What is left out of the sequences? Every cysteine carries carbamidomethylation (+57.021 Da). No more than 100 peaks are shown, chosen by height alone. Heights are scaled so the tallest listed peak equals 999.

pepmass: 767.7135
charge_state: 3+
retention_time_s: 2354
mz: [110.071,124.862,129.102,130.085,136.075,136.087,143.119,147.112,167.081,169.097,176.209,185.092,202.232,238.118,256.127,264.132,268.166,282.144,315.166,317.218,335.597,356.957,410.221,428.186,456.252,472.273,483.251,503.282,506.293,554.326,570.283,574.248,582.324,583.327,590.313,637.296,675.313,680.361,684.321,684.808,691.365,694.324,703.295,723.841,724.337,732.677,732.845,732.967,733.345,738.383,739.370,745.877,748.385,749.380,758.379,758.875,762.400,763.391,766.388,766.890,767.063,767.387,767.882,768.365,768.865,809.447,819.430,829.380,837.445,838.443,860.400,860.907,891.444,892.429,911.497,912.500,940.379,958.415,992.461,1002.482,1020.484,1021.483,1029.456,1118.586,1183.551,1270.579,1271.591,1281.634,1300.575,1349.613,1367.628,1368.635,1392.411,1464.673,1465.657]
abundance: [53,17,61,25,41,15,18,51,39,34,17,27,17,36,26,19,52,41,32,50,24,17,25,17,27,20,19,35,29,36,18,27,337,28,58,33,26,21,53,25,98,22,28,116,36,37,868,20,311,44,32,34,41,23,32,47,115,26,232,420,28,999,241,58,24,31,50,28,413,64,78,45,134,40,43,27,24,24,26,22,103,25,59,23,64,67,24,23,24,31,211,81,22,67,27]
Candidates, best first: {"KDAPAVPSAPPSYEEATSGEGLK": 0.99}
Modified residues: none
Formula: C100H157N25O37
Explained intensity: 58%
Bonds covered: 15 of 22
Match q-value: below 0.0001
Species: Mus musculus
Precursor neutral mass: 2300.119 Da
Order not shown by the fragments: K1-A3, P4-A5, P7-A9, G19-E20, G21-L22
Matched peaks: 129.10 y1-H2O, 130.09 y1-NH3, 136.08 imm Y, 147.11 y1, 167.08 internal PS-H2O, 169.10 internal AP, 185.09 internal PS, 238.12 internal PSA-H2O, 256.13 internal PSA, 264.13 internal PPS-H2O, 268.17 internal PAV, 282.14 internal PPS, 315.17 b3, 317.22 y3, 410.22 b9-H2O++, 483.25 b5, 503.28 y5, 554.33 a6, 574.25 internal PPSYE, 582.32 b6, 583.33 b6 iso1, 590.31 y6, 675.31 y13-H2O++, 684.32 y13++, 691.37 y7, 703.30 internal PPSYEE, 723.84 y14-H2O++, 724.34 y14-H2O++ iso1, 732.85 y14++, 733.35 y14++ iso1, 762.40 y8, 809.45 a9, 819.43 b9-H2O, 837.45 b9, 838.44 b9 iso1, 860.40 y17++, 860.91 y17++ iso1, 891.44 y9, 1002.48 y10-H2O, 1020.48 y10, 1021.48 y10 iso1, 1118.59 b12, 1183.55 y11, 1270.58 y12, 1271.59 y12 iso1, 1281.63 b13, 1349.61 y13-H2O, 1367.63 y13, 1368.64 y13 iso1, 1464.67 y14

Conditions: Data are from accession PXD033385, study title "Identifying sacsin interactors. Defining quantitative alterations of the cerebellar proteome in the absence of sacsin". Species listed for the study: Homo sapiens and Mus musculus. The study asks what sacsin, the protein lost in the neurodegenerative ataxia ARSACS, does in neurons. Endogenous sacsin was immunoprecipitated from SH-SY5Y cells differentiated into neurons, with SACS knockout cells as the negative control, to find its interactors. Label-free proteomics compared cerebella of 5-month-old Sacs knockout and wild-type mice (3 each, each injected twice). Proteins were proteolysed with trypsin. Ions fragmented via HCD.